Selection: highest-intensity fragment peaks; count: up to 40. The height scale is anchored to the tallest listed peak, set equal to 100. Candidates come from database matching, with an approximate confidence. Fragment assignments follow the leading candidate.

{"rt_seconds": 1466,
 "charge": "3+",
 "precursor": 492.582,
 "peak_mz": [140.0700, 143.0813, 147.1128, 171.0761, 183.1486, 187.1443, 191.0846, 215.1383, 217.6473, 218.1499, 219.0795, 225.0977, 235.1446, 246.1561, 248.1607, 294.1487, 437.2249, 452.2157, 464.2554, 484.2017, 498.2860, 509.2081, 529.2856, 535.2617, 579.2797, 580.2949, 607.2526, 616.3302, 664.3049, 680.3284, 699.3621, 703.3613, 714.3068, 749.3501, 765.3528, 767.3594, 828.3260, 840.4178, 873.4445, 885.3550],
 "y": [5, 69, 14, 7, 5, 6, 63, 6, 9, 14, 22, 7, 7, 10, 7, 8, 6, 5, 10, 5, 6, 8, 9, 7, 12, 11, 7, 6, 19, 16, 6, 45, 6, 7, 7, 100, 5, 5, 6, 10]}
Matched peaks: 147.1128 y1; 218.1499 y2; 529.2856 y10^2; 437.2249 y8^2; 873.4445 y8
Suggested sequence: ETSTALTAPRDDAK
Match confidence: 90%
Molecular formula: C60H102N18O25
Explained intensity: 8%
Species: Bos taurus
Measured neutral mass: 1474.724 Da
Order not fixed by the main ion series: E1-T4, A5-L6, T7-D12
Likely co-fragmented peptide: SMSTDGLM[Oxidation]K (2+), giving 219.0795 b2; 294.1487 y2; 464.2554 y4; 579.2797 y5; 680.3284 y6; 767.3594 y7

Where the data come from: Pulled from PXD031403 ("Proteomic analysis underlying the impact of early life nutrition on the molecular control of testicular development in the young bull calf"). This sample is of Bos taurus origin. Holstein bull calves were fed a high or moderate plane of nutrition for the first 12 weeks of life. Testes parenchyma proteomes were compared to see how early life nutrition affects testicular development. Recorded for this sample: material: testes parenchyma. The digest was prepared with trypsin. Instrument: Q Exactive, HCD.